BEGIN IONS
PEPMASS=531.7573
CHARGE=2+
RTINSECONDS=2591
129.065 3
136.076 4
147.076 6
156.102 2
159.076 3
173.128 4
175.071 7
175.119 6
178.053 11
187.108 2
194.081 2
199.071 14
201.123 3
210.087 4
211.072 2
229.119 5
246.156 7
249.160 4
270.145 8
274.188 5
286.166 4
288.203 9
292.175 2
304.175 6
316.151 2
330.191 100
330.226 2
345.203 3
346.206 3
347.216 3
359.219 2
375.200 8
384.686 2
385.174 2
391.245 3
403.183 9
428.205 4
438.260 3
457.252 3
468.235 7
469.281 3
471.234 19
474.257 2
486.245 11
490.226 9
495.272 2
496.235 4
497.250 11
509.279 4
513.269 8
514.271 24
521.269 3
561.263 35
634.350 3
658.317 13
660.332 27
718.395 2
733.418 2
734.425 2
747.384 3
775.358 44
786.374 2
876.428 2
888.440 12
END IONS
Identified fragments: 175.119 [y1], 246.156 [y2], 375.200 [y3], 490.226 [y4], 561.263 [y5], 660.332 [y6], 775.358 [y7], 888.440 [y8], 175.071 [b2], 403.183 [b4], 270.145 [b3-H2O], 385.174 [b4-H2O], 147.076 [a2], 316.151 [internal SLD]
Putative peptide: SSLDVADEAR (confidence 99%)
Modifications: none | Chemical formula: C42H71N13O19 | Mass error: +1.1 ppm | Backbone bonds with an ion: 8 of 9 | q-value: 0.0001 | Stretches of unproven order: none

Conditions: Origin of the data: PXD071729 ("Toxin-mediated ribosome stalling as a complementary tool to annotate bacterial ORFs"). Species of origin: Mycobacterium tuberculosis H37Rv. Peptides were generated by digestion with trypsin. Instrument used: Orbitrap Eclipse.